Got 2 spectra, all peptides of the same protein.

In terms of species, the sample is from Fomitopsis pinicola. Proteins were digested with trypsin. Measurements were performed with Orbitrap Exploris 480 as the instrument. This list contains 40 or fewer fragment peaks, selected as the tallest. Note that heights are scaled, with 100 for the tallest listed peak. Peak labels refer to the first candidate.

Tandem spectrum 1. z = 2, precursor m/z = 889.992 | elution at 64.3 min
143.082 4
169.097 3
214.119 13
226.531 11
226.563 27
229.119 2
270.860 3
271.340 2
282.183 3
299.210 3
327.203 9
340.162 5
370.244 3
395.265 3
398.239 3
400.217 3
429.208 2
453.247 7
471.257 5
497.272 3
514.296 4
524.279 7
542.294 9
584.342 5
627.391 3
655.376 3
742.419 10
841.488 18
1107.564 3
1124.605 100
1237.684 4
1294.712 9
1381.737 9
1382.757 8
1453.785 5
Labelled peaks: 143.082 b2, 169.097 int. PA, 214.119 b3, 282.183 int. IPA, 299.210 a4, 327.203 b4, 370.244 a5, 398.239 b5, 514.296 a7, 524.279 b7-H2O, 542.294 b7, 655.376 b8, 742.419 y7, 841.488 y8, 1124.605 y11, 1237.684 y12, 1294.712 y13, 1381.737 y14
Interpretation: AAALASGIPADVPVSAVNR
How sure: 0.99
Alternative assignments: none

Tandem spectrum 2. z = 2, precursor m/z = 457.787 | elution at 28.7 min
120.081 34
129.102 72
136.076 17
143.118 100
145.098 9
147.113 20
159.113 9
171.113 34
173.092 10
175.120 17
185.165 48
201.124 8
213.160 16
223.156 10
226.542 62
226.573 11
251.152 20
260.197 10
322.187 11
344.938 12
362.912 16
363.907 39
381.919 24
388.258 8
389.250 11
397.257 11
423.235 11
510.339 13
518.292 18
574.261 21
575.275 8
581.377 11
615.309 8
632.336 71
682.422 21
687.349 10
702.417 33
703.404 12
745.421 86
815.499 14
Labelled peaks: 129.102 y1-H2O, 147.113 y1, 185.165 a2, 201.124 y2-NH3, 213.160 b2, 388.258 y4, 702.417 y7, 815.499 y8
Interpretation: VLSQVGLAK
How sure: 0.99
Alternative assignments: none
Probable second peptide in the scan: C[Carbamidomethyl]KEVGITALHIK, 3+, precursor 456.93. Ions: 260.197 y2, 397.257 y3, 510.339 y4, 581.377 y5, 682.422 y6, 687.349 b6

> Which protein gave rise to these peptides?
3-ketoacyl-CoA thiolase (FOMPIDRAFT_1028059, S8EJ84, Fomitopsis schrenkii).

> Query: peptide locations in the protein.
AAALASGIPADVPVSAVNR (83-101), VLSQVGLAK (300-308).

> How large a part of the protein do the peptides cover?
The peptides include 28 of the 395 residues of the protein (7%).